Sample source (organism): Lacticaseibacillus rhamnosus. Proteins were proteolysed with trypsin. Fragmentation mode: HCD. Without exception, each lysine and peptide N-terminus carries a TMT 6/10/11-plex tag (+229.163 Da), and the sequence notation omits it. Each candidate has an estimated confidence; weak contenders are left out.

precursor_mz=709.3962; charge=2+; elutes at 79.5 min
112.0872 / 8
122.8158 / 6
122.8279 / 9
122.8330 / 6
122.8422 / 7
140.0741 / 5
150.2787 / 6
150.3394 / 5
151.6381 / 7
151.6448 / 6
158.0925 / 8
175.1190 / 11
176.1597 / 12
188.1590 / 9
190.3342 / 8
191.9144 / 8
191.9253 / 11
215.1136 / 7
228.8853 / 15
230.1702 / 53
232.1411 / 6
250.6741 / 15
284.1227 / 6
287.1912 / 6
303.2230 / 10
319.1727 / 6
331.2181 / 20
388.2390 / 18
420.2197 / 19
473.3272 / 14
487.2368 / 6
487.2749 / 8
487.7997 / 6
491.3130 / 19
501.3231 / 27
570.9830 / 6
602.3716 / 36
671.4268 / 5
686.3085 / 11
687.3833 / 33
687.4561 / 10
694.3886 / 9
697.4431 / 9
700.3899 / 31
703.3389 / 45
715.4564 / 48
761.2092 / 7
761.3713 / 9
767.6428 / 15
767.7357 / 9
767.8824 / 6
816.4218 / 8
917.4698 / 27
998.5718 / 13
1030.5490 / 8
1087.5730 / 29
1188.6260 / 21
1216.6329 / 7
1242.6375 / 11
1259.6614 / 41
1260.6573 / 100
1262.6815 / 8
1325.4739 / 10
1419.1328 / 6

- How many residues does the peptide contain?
  Length: 12 residues.

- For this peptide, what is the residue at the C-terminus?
  It is arginine (R).

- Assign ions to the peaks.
  175.12 → y1
232.14 → y2
319.17 → y3
420.22 → y4
703.34 → y7
816.42 → y8
917.47 → y9
1030.55 → y10
1087.57 → y11
331.22 → b1
388.24 → b2
501.32 → b3
602.37 → b4
715.46 → b5
998.57 → b8
158.09 → y1-NH3
215.11 → y2-NH3
686.31 → y7-NH3
697.44 → b5-H2O
303.22 → a1
473.33 → a3
687.46 → a5
700.39 → precursor-H2O(2+)
284.12 → internal PGE
112.09 → R-NH3 immonium
230.17 → intact tag

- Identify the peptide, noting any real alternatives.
  TGITLPGETSGR
Confidence: 0.99

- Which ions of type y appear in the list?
  y1, y2, y3, y4, y7, y8, y9, y10 and y11.

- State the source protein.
  PASTA domain-containing protein (CYJ91_02890, A0AAP8LX34), residues 406 to 417; number of other genes with the same peptide: 3.